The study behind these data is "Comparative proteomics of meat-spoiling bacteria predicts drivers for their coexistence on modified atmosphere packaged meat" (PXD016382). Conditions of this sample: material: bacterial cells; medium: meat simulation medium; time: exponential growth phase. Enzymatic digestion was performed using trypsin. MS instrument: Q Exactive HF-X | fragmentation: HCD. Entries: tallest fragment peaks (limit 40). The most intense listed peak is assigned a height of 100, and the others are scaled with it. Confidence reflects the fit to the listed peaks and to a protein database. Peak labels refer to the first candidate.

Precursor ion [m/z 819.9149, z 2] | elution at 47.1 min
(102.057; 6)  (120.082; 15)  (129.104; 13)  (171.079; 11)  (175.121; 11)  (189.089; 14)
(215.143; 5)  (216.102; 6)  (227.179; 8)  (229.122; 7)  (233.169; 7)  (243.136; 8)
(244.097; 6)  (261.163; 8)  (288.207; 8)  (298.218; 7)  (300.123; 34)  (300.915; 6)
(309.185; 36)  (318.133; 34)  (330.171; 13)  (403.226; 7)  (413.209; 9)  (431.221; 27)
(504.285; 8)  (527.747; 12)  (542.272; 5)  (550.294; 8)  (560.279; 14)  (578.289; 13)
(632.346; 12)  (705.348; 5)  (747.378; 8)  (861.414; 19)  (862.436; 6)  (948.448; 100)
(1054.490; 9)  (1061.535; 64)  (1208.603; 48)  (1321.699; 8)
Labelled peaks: 175.121 -> y1+ +R; 288.207 -> y2+ +L; 504.285 -> y4+ +SE; 632.346 -> y5+ +Q; 747.378 -> y6+ +D; 861.414 -> y7+ +N; 948.448 -> y8+ +S; 1061.535 -> y9+ +I; 1208.603 -> y10+ +F; 1321.699 -> y11+ +L; 189.089 -> b2+ +TS; 318.133 -> b3+ +E; 431.221 -> b4+ +L; 578.289 -> b5+ +F; 171.079 -> b2-H2O+; 300.123 -> b3-H2O+; 413.209 -> b4-H2O+; 560.279 -> b5-H2O+; 403.226 -> a4+; 550.294 -> a5+; 215.143 -> int EL-CO; 216.102 -> int QS; 233.169 -> int LF-CO; 243.136 -> int EL; 244.097 -> int DQ; 261.163 -> int LF; 330.171 -> int SEL; 102.057 -> imm. E; 120.082 -> imm. F
Match: TSELFISNDQSELR, 0.99
Error: +15.6 ppm
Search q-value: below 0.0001
Taxon: Leuconostoc gelidum
Observed mass: 1637.815 Da